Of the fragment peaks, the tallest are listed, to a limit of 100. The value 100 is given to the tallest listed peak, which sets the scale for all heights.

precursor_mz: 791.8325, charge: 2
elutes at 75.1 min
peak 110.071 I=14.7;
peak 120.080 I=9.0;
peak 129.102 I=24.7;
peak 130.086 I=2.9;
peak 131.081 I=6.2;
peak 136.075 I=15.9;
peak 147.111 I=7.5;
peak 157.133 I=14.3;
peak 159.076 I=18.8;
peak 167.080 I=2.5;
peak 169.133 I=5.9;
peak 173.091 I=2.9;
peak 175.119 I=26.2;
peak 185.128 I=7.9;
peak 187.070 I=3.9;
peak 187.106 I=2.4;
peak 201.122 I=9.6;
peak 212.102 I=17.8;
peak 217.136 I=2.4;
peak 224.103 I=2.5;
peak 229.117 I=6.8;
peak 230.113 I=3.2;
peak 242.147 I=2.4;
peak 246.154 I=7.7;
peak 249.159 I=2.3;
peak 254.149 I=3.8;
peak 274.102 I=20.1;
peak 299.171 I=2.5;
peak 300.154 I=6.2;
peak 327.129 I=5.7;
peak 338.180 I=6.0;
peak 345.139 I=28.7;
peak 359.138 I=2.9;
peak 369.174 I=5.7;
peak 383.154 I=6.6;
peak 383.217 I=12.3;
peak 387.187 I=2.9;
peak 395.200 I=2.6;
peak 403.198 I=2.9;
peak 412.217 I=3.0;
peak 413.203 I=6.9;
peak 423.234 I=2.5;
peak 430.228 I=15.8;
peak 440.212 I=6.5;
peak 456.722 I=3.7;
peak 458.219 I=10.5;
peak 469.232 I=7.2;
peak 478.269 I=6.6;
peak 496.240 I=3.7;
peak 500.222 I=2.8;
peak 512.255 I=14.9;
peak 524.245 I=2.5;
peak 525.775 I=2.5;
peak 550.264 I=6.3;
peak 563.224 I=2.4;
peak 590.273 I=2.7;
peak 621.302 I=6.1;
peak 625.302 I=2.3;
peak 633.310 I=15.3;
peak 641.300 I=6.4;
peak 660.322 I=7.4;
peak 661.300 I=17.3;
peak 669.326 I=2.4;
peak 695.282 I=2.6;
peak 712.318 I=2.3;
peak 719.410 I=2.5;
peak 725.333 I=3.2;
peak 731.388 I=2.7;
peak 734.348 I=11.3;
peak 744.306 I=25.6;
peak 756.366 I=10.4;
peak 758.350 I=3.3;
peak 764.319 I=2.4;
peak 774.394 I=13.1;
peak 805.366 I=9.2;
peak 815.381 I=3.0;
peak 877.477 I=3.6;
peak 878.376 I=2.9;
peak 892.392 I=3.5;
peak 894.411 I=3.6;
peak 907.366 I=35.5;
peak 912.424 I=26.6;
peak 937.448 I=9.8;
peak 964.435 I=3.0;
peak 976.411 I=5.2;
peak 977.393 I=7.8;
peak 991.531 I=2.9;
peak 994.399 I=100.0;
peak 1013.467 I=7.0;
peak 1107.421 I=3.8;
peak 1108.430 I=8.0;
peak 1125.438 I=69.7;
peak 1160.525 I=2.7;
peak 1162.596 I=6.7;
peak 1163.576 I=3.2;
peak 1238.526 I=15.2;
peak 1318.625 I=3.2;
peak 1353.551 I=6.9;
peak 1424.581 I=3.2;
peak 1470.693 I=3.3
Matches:
* ASADLMSYCEEHAR (99%)
Modified residues: none
Monoisotopic mass: 1581.6552 Da
Error: -3.0 ppm
Matched intensity: 57%
Backbone bonds with an ion: 12 of 13
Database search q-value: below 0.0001
Order taken from the database: A1-S2
Peak annotations:
- 110.071: H immonium
- 131.081: a2
- 136.075: Y immonium
- 159.076: b2
- 175.119: y1
- 187.070: int AD
- 201.122: int DL-CO
- 212.102: b3-H2O
- 229.117: int DL
- 230.113: b3
- 246.154: y2
- 274.102: int SAD
- 300.154: int ADL
- 327.129: b4-H2O
- 345.139: b4
- 383.217: y3
- 387.187: int SADL
- 430.228: a5
- 440.212: b5-H2O
- 458.219: b5
- 512.255: y4
- 563.224: y9²⁺
- 641.300: y5
- 744.306: y6
- 907.366: y7
- 994.399: y8
- 1107.421: y9-H2O
- 1125.438: y9
- 1238.526: y10
- 1353.551: y11
- 1424.581: y12

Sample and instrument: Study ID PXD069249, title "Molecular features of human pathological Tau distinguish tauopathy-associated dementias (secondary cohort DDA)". The specimen is from Homo sapiens. Conditions of this sample: material: brain tissue, Brodmann area 39; extract: sarkosyl-insoluble fraction; clinical group: progressive supranuclear palsy. Proteolytic enzyme: trypsin. The instrument was Q Exactive HF, and the fragmentation method was HCD.